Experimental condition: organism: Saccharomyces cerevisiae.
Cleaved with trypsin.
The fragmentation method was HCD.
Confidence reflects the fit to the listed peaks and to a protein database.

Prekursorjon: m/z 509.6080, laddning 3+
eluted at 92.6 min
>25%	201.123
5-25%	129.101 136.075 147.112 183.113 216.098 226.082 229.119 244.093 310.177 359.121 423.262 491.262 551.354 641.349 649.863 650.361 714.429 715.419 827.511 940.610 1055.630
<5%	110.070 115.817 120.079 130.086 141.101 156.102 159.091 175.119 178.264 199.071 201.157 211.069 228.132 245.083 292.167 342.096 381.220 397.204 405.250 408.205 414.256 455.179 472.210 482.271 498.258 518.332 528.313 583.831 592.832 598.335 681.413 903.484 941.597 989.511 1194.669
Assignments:
* 147.11 = y1
* 310.18 = y2
* 423.26 = y3
* 551.35 = y4
* 714.43 = y5
* 827.51 = y6
* 414.26 = y6(2+)
* 1055.63 = y8
* 528.31 = y8(2+)
* 592.83 = y9(2+)
* 649.86 = y10(2+)
* 229.12 = b2
* 472.21 = b4
* 130.09 = y1-NH3
* 292.17 = y2-H2O
* 405.25 = y3-H2O
* 583.83 = y9-H2O(2+)
* 641.35 = y10-NH3(2+)
* 455.18 = b4-NH3
* 201.12 = a2
* 216.10 = NE-CO internal
* 226.08 = NE-H2O internal
* 244.09 = NE internal
* 359.12 = NED internal
* 518.33 = ILYK internal
* 136.08 = Imm-Y
* 650.36 = y10(2+) 13C
Interpretation: DINEDILYKIYK
Match probability: 99%
Mods: none | Elemental formula: C71H111N15O22 | Neutral mass: 1525.802 Da